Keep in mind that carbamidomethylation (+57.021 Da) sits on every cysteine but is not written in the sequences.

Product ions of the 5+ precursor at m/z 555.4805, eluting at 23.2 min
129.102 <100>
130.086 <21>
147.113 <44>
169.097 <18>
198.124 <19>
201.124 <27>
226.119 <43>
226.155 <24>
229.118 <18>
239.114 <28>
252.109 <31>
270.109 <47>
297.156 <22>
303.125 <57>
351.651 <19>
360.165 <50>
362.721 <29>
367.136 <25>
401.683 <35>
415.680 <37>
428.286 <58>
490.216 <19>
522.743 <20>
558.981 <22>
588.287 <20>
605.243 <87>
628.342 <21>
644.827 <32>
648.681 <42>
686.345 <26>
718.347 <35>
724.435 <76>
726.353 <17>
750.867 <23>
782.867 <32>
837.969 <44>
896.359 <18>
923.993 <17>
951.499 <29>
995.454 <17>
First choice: THNHDPQPGDPNSRPSSPKPAQPALK (0.90)
Modified residues: none
Elemental formula: C118H185N39O39
Theoretical neutral mass: 2772.3692 Da
Precursor error: -1.1 ppm
From protein: Epidermal growth factor receptor kinase substrate 8-like protein 3 (EPS8L3, Q8TE67)
Protein's organism: Homo sapiens
Residues the ladder does not order: T1-H2, N3-H4, G9-D10, P11-K19, P20-Q22, P23-L25
Fragment ions: 129.10 y1-H2O; 130.09 y1-NH3; 147.11 y1; 169.10 int. PA; 198.12 int. PQ-CO; 226.12 int. PQ; 226.16 int. PK; 239.11 b2; 252.11 int. HN; 270.11 int. PGD; 297.16 int. PAQ; 303.13 b5 2+; 351.65 b6 2+; 362.72 y7 2+; 367.14 int. NHD; 415.68 b7 2+; 428.29 y4; 490.22 b4; 558.98 y16 3+; 605.24 b5; 648.68 y19 3+; 724.44 y7; 837.97 y16 2+; 923.99 y18 2+

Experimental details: Taxon: Homo sapiens. Recorded for this sample: clinical group: histologically normal; time: fetal; material: gut; extract: basic reversed-phase peptide fractionation; method: basic reversed-phase fractionation, LTQ Orbitrap Elite; fraction: 23. Protease for the digest: trypsin. Fragmentation was carried out by HCD.